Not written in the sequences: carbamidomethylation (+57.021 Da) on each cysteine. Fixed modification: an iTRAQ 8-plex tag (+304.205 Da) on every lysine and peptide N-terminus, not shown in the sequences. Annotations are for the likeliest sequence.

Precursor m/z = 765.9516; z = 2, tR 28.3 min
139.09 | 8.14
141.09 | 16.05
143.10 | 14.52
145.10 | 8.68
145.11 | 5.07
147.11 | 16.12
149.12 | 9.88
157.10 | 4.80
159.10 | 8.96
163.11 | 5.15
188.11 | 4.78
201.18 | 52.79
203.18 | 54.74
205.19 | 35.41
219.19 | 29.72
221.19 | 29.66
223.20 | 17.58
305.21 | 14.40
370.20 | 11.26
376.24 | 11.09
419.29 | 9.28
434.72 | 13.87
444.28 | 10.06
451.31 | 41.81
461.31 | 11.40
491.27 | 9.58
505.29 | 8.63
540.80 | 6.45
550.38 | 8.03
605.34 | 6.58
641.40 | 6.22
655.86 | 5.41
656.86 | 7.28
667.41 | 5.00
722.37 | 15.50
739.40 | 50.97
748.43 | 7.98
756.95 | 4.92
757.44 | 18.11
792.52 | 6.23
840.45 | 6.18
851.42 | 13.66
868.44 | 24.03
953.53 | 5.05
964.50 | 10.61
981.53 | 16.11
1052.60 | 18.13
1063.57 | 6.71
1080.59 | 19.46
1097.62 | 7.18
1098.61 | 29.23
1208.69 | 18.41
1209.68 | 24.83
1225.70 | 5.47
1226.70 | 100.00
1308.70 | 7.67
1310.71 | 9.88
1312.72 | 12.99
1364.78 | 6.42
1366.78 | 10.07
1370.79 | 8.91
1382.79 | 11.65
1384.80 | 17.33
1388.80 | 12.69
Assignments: 451.31 y1 +K; 550.38 y2 +V; 792.52 y4 +EI; 461.31 b1 +R; 739.40 b3 +YD; 868.44 b4 +E; 434.72 b4(2+); 981.53 b5 +I; 491.27 b5(2+); 1080.59 b6 +V; 540.80 b6(2+); 722.37 b3-NH3; 851.42 b4-NH3; 964.50 b5-NH3; 1063.57 b6-NH3; 840.45 a4; 953.53 a5; 1052.60 a6; 756.95 p-H2O(2+); 757.44 p-NH3(2+)
Match: RYDEIVK (very high)
Modified residues: only the fixed ones | Calculated monoisotopic mass: 1529.9027 Da | Share of listed intensity explained: 30% | Bonds covered: 5 of 6 | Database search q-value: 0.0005 | Observed mass: 1529.889 Da | Order not fixed by the main ion series: Y2-D3

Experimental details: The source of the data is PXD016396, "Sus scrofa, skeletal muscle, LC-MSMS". The sample was taken from Sus scrofa domesticus. Sample conditions: run type: fraction series; strain: Duroc x Landrace x Large White crossbred; material: longissimus dorsi skeletal muscle; multiplexed diets: control (1.31% lysine), lysine deficiency (0.83% lysine), lysine rescue, pooled reference; fraction: 10. Digestion protease: trypsin. Instrument and fragmentation method: Orbitrap Fusion, HCD.